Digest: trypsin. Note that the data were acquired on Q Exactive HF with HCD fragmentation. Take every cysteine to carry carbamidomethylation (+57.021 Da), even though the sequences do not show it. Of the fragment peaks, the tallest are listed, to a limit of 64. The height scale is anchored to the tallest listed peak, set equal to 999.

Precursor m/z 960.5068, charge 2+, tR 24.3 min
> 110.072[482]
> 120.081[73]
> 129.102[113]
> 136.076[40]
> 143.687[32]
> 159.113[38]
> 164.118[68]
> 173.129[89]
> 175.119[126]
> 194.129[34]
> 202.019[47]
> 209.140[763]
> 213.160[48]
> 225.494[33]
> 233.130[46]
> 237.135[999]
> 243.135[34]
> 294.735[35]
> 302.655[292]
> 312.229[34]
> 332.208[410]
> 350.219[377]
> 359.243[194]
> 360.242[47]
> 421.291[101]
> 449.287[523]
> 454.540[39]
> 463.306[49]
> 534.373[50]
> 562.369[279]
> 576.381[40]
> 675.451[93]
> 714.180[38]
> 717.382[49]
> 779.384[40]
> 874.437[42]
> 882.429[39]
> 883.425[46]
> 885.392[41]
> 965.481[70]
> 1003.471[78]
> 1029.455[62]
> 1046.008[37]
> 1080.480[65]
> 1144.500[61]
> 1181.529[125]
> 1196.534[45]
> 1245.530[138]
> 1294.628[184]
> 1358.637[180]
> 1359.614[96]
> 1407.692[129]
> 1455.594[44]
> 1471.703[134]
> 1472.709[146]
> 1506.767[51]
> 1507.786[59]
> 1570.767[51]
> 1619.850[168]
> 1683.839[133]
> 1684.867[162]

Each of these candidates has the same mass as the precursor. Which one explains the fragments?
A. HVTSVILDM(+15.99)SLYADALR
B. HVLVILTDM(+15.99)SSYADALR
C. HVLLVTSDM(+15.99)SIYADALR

Candidate B: HVLVILTDM(+15.99)SSYADALR. Matching b and y ions: 4 for A, 15 for B and 9 for C.

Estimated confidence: confident, 99%
Fragment matches:
mz,ion
237.135,b2
209.140,a2
449.287,b4
110.072,H immonium
332.208,b3-18
350.219,b3
562.369,b5
359.243,y3
1294.628,y12-64
1358.637,y12
1619.850,y15-64
1472.709,y13 isotope
1245.530,y11
1471.703,y13
1683.839,y15
175.119,y1
421.291,a4
675.451,b6
1029.455,y9
1144.500,y10
1506.767,y14-64
1570.767,y14
534.373,a5
213.160,VL internal
136.076,Y immonium
882.429,y8
312.229,VLV internal